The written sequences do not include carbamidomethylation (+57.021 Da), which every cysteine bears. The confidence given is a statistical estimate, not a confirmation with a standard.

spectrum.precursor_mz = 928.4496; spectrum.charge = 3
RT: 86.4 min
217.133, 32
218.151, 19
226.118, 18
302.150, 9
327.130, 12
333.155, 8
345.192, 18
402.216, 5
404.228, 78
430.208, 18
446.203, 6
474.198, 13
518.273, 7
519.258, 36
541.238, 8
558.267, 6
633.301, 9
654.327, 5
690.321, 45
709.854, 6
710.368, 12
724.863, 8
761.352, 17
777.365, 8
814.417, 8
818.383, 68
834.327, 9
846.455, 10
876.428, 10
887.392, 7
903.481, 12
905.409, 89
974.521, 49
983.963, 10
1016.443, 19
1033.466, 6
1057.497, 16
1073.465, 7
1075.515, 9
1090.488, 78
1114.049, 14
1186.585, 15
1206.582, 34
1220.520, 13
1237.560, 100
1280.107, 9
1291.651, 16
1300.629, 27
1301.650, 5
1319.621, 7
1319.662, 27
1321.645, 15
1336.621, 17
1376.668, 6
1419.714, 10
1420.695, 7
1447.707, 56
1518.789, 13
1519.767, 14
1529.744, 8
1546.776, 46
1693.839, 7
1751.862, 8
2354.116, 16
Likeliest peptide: AGPFGQLFRPDNFVFGQSGAGNN[Deamidated]WAK 50%; alternatively AGPFGQLFRPDNFVFGQSGAGN[Deamidated]NWAK 45%
The fragments leave the site open.
Fragment matches, assuming the first:
217.133, 32 [?]
218.151, 19 [y2]
226.118, 18 [b3]
302.150, 9 [internal-GPF]
327.130, 12 [internal-PDN]
333.155, 8 [internal-FGQ]
345.192, 18 [?]
402.216, 5 [a5]
404.228, 78 [y3]
430.208, 18 [b5]
446.203, 6 [?]
474.198, 13 [internal-PDNF]
518.273, 7 [?]
519.258, 36 [y4]
541.238, 8 [b6-NH3]
558.267, 6 [b6]
633.301, 9 [y5]
654.327, 5 [b7-NH3]
690.321, 45 [y6]
709.854, 6 [?]
710.368, 12 [?]
724.863, 8 [?]
761.352, 17 [y7]
777.365, 8 [?]
814.417, 8 [?]
818.383, 68 [y8]
834.327, 9 [?]
846.455, 10 [?]
876.428, 10 [?]
887.392, 7 [y9-H2O]
903.481, 12 [?]
905.409, 89 [y9]
974.521, 49 [b9]
983.963, 10 [?]
1016.443, 19 [y10-NH3]
1033.466, 6 [y10]
1057.497, 16 [?]
1073.465, 7 [y11-NH3]
1075.515, 9 [?]
1090.488, 78 [y11]
1114.049, 14 [?]
1186.585, 15 [b11]
1206.582, 34 [?]
1220.520, 13 [y12-NH3]
1237.560, 100 [y12]
1280.107, 9 [?]
1291.651, 16 [?]
1300.629, 27 [b12]
1301.650, 5 [?]
1319.621, 7 [y13-NH3]
1319.662, 27 [?]
1321.645, 15 [?]
1336.621, 17 [y13]
1376.668, 6 [?]
1419.714, 10 [a13]
1420.695, 7 [?]
1447.707, 56 [b13]
1518.789, 13 [a14]
1519.767, 14 [?]
1529.744, 8 [b14-NH3]
1546.776, 46 [b14]
1693.839, 7 [b15]
1751.862, 8 [?]
2354.116, 16 [y21]

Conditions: Taxon: Sordaria macrospora. Sample conditions: strain: R19027 (wild type); genotype: wild type; genome: PRJNA391581; material: mycelium; time: 7 days; medium: BMM liquid medium; method: trypsin digestion, pH 8. Proteolytic enzyme: trypsin.